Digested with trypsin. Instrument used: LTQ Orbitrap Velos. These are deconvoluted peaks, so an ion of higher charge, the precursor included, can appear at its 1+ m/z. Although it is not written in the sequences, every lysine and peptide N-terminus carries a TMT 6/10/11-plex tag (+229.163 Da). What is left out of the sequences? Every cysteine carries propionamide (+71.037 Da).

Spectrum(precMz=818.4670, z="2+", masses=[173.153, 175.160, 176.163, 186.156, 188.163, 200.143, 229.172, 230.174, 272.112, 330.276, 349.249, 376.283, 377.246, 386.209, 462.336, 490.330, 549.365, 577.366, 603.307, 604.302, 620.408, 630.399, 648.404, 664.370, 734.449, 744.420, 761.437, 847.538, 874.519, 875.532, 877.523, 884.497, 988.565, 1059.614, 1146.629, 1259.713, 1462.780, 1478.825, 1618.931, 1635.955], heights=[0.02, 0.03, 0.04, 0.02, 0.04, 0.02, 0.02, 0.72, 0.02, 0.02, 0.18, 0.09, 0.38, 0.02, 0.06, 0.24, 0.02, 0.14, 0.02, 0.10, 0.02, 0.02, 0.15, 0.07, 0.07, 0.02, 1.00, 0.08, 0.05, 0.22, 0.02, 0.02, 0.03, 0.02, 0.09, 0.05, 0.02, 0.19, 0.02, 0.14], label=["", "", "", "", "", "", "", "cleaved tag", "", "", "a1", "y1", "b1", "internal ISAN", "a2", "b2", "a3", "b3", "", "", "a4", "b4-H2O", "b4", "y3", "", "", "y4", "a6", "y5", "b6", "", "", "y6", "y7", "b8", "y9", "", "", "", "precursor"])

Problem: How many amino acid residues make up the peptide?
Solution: A total of 10 residues.

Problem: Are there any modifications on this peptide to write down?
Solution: Modifications to report: none.

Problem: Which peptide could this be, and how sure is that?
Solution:
#1 FISANLPCNK (99%)

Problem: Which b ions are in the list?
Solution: b1, b2, b3, b4, b6 and b8.

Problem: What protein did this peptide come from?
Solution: Receptor-type tyrosine-protein phosphatase delta (Ptprd, Q64487), residues 1661 to 1670.

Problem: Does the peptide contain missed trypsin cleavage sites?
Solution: It has none.

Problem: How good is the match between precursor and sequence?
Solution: Theoretical m/z = 818.4683, thus error = -1.6 ppm.